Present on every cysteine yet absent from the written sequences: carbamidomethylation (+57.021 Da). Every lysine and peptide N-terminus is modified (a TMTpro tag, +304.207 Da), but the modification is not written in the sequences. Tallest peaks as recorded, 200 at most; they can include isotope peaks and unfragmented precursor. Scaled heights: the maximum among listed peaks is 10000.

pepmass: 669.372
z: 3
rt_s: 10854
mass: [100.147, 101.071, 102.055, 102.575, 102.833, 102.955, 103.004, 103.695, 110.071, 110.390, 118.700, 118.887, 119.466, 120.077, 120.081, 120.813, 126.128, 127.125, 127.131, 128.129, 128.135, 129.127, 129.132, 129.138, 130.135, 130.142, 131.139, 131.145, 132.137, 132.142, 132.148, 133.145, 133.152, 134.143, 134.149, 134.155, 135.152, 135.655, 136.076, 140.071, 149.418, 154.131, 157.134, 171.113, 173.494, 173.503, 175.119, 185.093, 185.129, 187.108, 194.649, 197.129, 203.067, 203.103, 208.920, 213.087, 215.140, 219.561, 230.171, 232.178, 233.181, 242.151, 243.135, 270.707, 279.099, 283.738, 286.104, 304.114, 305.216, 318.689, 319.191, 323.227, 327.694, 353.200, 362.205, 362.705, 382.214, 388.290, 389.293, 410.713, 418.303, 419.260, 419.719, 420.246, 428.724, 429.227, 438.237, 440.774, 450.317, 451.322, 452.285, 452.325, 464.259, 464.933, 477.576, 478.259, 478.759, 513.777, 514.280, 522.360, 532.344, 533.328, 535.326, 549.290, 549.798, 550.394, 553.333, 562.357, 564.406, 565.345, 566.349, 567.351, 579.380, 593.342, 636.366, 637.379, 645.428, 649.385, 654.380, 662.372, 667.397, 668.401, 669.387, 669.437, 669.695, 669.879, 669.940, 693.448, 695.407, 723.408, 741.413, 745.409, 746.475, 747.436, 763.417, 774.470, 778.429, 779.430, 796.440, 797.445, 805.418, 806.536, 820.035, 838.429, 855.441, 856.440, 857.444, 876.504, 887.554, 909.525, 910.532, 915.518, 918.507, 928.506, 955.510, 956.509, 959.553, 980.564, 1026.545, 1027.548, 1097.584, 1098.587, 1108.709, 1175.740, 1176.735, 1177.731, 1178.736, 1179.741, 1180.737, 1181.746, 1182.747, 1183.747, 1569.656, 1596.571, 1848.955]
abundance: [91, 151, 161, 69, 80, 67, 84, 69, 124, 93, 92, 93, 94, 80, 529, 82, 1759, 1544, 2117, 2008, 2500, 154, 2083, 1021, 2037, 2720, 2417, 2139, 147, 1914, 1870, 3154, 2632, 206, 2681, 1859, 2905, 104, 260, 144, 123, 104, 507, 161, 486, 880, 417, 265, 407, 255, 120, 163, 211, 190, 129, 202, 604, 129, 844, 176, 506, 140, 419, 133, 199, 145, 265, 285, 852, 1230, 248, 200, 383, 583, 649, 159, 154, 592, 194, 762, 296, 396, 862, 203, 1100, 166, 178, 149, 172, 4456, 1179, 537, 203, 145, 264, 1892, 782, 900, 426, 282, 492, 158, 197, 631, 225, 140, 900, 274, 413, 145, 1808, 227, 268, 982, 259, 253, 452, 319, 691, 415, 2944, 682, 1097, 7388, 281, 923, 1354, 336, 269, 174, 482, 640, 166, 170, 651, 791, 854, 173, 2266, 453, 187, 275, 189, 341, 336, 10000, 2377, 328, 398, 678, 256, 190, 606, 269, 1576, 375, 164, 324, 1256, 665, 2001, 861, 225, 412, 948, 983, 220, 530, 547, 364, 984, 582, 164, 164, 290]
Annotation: 102.055 imm E; 120.081 imm F; 126.128 reporter; 127.125 reporter; 127.131 reporter; 128.129 reporter; 128.135 reporter; 129.127 reporter; 129.132 reporter; 129.138 reporter; 130.135 reporter; 130.142 reporter; 131.139 reporter; 131.145 reporter; 132.137 reporter; 132.142 reporter; 132.148 reporter; 133.145 reporter; 133.152 reporter; 134.143 reporter; 134.149 reporter; 134.155 reporter; 135.152 reporter; 157.134 internal AI-CO; 171.113 internal VA; 185.093 internal TT-H2O; 185.129 internal AI; 203.067 internal SD; 203.103 internal TT; 215.140 internal IE-CO; 242.151 internal VAA; 243.135 internal IE; 286.104 internal TSD-H2O; 304.114 internal TSD; 305.216 whole tag; 451.322 y1+; 452.285 b1+; 452.325 y1+ isotope; 535.326 b2-H2O+; 553.333 b2+; 566.349 y2+; 567.351 y2+ isotope; 636.366 b3-H2O+; 649.385 y3-H2O+; 654.380 b3+; 667.397 y3+; 668.401 y3+ isotope; 723.408 b4-H2O+; 741.413 b4+; 778.429 y4-H2O+; 779.430 y4-H2O+ isotope; 796.440 y4+; 797.445 y4+ isotope; 838.429 b5-H2O+; 856.440 b5+; 857.444 b5+ isotope; 909.525 y5+; 910.532 y5+ isotope; 955.510 b6+; 956.509 b6+ isotope; 980.564 y6+; 1026.545 b7+; 1027.548 b7+ isotope; 1097.584 b8+; 1098.587 b8+ isotope
Sequences that fit:
#1 FTTSDVAAIETDK (0.99)
Modified residues: only the fixed ones
Elemental formula: C76[13C]14H146N16[15N]4O30
Explained intensity: 63%
Bond coverage: 12 of 12
Precursor neutral mass: 2005.094 Da
Order not fixed by the main ion series: none

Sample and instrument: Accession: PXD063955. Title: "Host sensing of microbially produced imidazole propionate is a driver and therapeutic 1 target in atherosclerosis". The sample was taken from Mus musculus. Proteolysis: trypsin. Fragment spectra were generated by HCD and measured on Orbitrap Fusion.